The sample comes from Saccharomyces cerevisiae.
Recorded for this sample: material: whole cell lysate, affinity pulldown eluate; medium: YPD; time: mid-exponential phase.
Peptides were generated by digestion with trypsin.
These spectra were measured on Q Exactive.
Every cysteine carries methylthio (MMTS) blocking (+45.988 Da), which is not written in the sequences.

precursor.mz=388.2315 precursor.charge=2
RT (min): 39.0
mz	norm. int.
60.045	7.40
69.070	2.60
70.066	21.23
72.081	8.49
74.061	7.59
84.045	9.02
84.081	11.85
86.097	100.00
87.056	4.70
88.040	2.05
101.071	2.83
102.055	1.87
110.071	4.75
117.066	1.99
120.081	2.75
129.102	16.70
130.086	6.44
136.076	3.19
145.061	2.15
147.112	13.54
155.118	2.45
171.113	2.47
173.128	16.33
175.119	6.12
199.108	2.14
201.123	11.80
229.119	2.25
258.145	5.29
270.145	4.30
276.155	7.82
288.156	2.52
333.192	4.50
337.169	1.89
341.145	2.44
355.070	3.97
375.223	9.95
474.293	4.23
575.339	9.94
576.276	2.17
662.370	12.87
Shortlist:
1) LSTVVEK: near certain, 99%
Monoisotopic mass: 774.4487 Da
Precursor error: -0.4 ppm
Bond coverage: 6 of 6
From protein: Nucleolar complex protein 2 (NOC2, P39744)
Position in protein: 611-617
Species: Saccharomyces cerevisiae
Annotated peaks: 147.112 = y1+ +K; 276.155 = y2+ +E; 375.223 = y3+ +V; 474.293 = y4+ +V; 575.339 = y5+ +T; 662.370 = y6+ +S; 201.123 = b2+ +LS; 129.102 = y1-H2O+; 130.086 = y1-NH3+; 258.145 = y2-H2O+; 173.128 = a2+; 229.119 = internal VE; 270.145 = internal STV-H2O; 288.156 = internal STV; 60.045 = Imm-S; 72.081 = Imm-V; 74.061 = Imm-T; 84.045 = Imm-E-H2O; 84.081 = Imm-K-NH3; 86.097 = Imm-L/I; 102.055 = Imm-E